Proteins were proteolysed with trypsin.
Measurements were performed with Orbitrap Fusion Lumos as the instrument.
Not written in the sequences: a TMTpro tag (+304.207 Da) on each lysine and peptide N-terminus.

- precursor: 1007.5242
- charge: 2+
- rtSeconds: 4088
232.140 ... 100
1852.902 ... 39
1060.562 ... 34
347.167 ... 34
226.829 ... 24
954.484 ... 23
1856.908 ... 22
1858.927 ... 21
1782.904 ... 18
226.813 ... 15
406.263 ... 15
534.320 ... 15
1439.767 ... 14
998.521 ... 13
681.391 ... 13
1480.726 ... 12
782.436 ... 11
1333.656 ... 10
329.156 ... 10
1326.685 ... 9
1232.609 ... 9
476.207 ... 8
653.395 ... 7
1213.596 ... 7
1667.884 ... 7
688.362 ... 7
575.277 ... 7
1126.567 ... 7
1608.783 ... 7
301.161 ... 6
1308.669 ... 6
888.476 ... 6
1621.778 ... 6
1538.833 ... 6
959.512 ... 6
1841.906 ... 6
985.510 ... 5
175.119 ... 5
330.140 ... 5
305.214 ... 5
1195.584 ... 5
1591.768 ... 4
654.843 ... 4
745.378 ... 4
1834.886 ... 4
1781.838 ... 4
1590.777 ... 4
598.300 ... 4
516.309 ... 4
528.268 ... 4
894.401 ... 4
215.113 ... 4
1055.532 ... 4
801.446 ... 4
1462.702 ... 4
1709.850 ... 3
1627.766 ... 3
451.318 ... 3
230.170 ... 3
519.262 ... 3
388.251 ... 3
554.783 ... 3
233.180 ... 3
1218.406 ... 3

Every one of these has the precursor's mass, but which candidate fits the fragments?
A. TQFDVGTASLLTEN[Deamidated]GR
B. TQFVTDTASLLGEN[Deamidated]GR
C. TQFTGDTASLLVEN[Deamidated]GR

Best fit: C
How many b and y ions match? 13 for A, 13 for B and 27 for C.

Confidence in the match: 99%
Annotated peaks: y1 at 175.119 | y2 at 232.140 | y3 at 347.167 | y4 at 476.207 | y5 at 575.277 | y6 at 688.362 | y7 at 801.446 | y8 at 888.476 | y9 at 959.512 | y10 at 1060.562 | y12 at 1232.609 | y13 at 1333.656 | y14 at 1480.726 | y15 at 1608.783 | b1 at 406.263 | b2 at 534.320 | b3 at 681.391 | b4 at 782.436 | b6 at 954.484 | b7 at 1055.532 | b8 at 1126.567 | b9 at 1213.596 | b10 at 1326.685 | b11 at 1439.767 | b12 at 1538.833 | b13 at 1667.884 | b14 at 1782.904 | y2-NH3 at 215.113 | y3-H2O at 329.156 | y3-NH3 at 330.140 | y15-H2O at 1590.777 | y15-NH3 at 1591.768 | b2-H2O at 516.309 | b9-H2O at 1195.584 | b10-H2O at 1308.669 | a3 at 653.395 | p-H2O 2+ at 998.521 | cleaved tag at 305.214